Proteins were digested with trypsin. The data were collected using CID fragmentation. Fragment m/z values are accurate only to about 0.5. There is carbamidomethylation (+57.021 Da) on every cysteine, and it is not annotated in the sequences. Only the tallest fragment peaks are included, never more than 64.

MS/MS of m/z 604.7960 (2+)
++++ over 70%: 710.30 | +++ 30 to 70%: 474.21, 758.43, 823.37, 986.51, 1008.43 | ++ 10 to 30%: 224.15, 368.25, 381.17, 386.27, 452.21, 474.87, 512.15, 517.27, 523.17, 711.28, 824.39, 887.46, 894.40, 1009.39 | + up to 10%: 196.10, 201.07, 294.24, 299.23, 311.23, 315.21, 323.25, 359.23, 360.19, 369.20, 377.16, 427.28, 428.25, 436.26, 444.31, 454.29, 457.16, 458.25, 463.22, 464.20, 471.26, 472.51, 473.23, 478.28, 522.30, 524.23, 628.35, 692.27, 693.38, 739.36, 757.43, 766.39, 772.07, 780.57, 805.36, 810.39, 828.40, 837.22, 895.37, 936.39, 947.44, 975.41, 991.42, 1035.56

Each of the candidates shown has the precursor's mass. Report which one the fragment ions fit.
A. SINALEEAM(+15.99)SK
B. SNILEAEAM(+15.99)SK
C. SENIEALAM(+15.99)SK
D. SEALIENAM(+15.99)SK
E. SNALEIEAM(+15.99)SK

Answer: A
The b and y ion matches total 13 for A, 9 for B, 6 for C, 5 for D and 9 for E.

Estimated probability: 99%
Assignments: 710.30 -> y_6 | 823.37 -> y_7 | 1008.43 -> y_9 | 452.21 -> y_4 | 368.25 -> b_4-18 | 894.40 -> y_8 | 1009.39 -> y_9 M+1 | 711.28 -> y_6 M+1 | 386.27 -> b_4 | 381.17 -> y_3 | 824.39 -> y_7 M+1 | 315.21 -> b_3 | 692.27 -> y_6-18 | 471.26 -> a_5 | 895.37 -> y_8 M+1 | 975.41 -> b_9 | 947.44 -> a_9 | 757.43 -> b_7 | 628.35 -> b_6 | 693.38 -> y_6-18 M+1 | 828.40 -> b_8 | 991.42 -> y_9-17 | 805.36 -> y_7-18 | 201.07 -> b_2 | 739.36 -> b_7-18 | 810.39 -> b_8-18